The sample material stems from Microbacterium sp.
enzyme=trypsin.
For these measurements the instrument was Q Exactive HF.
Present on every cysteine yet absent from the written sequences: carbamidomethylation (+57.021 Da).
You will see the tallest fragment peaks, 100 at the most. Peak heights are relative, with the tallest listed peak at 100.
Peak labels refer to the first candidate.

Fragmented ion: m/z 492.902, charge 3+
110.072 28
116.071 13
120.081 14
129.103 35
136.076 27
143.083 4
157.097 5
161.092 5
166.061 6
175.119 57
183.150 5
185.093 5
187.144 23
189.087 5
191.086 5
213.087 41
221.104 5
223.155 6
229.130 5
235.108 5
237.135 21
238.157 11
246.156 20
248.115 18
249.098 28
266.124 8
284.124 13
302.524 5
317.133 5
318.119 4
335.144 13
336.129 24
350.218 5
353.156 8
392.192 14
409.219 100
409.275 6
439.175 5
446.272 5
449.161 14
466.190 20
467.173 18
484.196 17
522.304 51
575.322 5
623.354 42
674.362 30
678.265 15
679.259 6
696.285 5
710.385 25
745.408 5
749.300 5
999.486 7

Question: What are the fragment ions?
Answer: 175.12 y1+, 246.16 y2+, 409.22 y3+, 522.30 y4+, 623.35 y5+, 710.39 y6+, 266.12 b2+, 353.16 b3+, 484.20 b4+, 696.29 b6+, 229.13 y2-NH3+, 392.19 y3-NH3+, 248.12 b2-H2O+, 249.10 b2-NH3+, 335.14 b3-H2O+, 336.13 b3-NH3+, 466.19 b4-H2O+, 467.17 b4-NH3+, 678.27 b6-H2O+, 679.26 b6-NH3+, 749.30 b7-H2O+, 161.09 int. ST-CO, 185.09 int. PD-CO, 189.09 int. ST, 213.09 int. PD, 235.11 int. YA, 284.12 int. PDA, 110.07 Imm-H, 136.08 Imm-Y

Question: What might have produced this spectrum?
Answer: QHSMPDASTIYAR
Confidence: confident

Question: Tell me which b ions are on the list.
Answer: b2, b3, b4 and b6.

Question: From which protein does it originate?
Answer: HtaA domain-containing protein (NMQ05_02035, A0ACD4B7G2, Microbacterium maritypicum), residues 731 to 743 (not unique: other genes encoding it, 1).

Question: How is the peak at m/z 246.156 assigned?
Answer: Assignment for m/z 246.156: y2+, i.e. the last 2 residues (AR), charge 1+.